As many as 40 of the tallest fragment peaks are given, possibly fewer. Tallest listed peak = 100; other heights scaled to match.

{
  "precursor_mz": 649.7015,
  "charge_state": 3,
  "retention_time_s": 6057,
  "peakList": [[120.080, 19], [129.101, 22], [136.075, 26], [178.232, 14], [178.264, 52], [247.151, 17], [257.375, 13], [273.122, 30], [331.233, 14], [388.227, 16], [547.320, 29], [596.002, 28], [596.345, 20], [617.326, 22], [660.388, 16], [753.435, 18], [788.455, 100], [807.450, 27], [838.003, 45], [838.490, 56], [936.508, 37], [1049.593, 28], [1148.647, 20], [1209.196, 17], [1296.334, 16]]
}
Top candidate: GSQVAVEKVIEFLSANKK
Certainty: 0.90
Calculated monoisotopic mass: 1946.0837 Da
Intensity explained: 47%
Backbone bonds with an ion: 6 of 17
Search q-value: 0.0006
Observed mass: 1946.083 Da
Residues the ladder does not order: G1-Q3, A5-K8, E11-L13, S14-K18
Identified fragments: y5 547.320, y8 +EFL 936.508, y9 +I 1049.593, y10 +V 1148.647, y14++ 788.455, y15++ +V 838.003, b3 +GSQ 273.122, y1-H2O 129.101, immonium F 120.080

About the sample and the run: Recorded for this sample: organism: Saccharomyces cerevisiae. The proteins had been digested by trypsin. Fragmentation = HCD.